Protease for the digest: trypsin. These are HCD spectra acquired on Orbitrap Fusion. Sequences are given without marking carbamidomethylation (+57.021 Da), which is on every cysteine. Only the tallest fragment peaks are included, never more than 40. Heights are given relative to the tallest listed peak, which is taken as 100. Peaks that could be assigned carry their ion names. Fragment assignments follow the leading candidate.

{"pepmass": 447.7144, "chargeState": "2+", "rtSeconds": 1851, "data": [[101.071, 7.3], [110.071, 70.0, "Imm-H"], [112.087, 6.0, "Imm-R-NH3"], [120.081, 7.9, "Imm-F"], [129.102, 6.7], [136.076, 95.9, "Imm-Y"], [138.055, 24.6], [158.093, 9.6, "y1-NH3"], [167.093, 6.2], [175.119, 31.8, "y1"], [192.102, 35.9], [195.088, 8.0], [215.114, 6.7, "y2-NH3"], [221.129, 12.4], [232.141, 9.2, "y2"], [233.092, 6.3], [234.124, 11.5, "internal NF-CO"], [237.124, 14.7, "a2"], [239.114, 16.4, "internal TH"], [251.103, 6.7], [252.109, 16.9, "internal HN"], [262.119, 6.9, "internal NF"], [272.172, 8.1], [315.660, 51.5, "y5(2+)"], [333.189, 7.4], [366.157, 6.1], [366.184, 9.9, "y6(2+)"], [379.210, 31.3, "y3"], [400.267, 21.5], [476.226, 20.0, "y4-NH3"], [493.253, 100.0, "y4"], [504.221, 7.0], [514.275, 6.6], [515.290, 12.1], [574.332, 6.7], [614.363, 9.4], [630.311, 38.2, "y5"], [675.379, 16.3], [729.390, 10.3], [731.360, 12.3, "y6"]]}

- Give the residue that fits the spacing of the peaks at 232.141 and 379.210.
  Here the gap is 147.069, a match for phenylalanine (F) with its residue mass of 147.068.

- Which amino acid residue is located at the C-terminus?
  Arginine [R].

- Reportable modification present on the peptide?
  Negative.

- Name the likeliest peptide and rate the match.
  YTHNFGR
Confidence: firm
Also possible: nothing close

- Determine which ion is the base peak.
  Peak at m/z 493.253, assigned y4: the last 4 residues (NFGR), charge 1+.

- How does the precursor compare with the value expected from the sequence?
  Calculated m/z 447.7145 implies an error of -0.2 ppm.